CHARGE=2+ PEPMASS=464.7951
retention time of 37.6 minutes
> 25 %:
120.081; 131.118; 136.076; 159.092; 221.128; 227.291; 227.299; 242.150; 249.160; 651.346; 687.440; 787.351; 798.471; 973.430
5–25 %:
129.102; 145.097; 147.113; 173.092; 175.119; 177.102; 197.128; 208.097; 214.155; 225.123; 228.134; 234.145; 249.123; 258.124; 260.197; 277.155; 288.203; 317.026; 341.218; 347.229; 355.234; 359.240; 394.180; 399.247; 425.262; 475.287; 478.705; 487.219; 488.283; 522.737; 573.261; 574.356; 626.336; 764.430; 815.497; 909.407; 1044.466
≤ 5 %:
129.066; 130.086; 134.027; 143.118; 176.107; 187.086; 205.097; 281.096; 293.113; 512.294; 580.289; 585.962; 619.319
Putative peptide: LQLVQLSK (confidence 99%)
Molecular formula: C42H77N11O12 | Monoisotopic mass: 927.5753 Da | Error: +0.4 ppm | Share of listed intensity explained: 30% | Protein match: Protein O-glucosyltransferase 3 (POGLUT3, Q7Z4H8) | Protein's organism: Homo sapiens | Observed mass: 927.576 Da
Labelled peaks: 129.102 y1-H2O | 130.086 y1-NH3 | 147.113 y1 | 214.155 a2 | 225.123 b2-NH3 | 234.145 y2 | 242.150 b2 | 341.218 int QLV | 347.229 y3 | 355.234 b3 | 399.247 y7-H2O 2+ | 475.287 y4 | 574.356 y5 | 687.440 y6 | 798.471 y7-NH3 | 815.497 y7
Probable second peptide in the scan: YLYEIAR (2+, m/z 464.25): 175.119 y1 | 277.155 b2 | 359.240 y3 | 488.283 y4 | 651.346 y5 | 764.430 y6

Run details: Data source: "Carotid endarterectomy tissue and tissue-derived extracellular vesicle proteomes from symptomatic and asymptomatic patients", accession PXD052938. The sample under study is from Homo sapiens. Proteins were proteolysed with trypsin. The mass spectrometer used was Orbitrap Exploris 480, with HCD as the fragmentation method.